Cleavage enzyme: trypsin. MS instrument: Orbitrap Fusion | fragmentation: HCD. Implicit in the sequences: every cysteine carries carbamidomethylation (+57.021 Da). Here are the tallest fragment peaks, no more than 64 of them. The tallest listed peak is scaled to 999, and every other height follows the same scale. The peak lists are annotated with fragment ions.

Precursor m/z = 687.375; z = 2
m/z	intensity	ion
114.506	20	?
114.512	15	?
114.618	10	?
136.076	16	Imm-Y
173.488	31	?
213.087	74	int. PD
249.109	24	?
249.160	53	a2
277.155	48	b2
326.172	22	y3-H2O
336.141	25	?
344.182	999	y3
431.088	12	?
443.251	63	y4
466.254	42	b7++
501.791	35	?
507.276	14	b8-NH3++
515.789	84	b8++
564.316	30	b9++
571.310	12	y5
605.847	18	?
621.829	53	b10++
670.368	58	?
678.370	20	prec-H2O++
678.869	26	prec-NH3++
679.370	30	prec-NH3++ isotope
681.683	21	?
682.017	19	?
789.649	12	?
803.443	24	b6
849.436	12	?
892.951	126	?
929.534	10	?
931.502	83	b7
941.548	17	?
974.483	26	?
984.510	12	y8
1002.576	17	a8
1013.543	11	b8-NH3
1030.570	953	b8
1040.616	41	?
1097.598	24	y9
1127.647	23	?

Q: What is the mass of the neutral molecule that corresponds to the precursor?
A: The m/z less the proton mass (1.00728), all multiplied by 2, is 1372.735 Da.

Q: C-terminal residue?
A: L/I (leucine or isoleucine).

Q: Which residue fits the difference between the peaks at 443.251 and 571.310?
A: The peaks are 128.059 apart, matching glutamine (Q) with residue mass 128.059.

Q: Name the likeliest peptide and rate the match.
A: LYLREQQVPDL
Chance of being right: 0.99

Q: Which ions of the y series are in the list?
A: y3, y4, y5, y8 and y9.

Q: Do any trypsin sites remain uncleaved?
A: The sequence shows 1: after R4.

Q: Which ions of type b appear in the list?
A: b2, b6, b7, b8, b9 and b10.

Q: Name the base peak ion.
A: The ion at m/z 344.182 is y3, corresponding to the last 3 residues (PDL), charge 1+.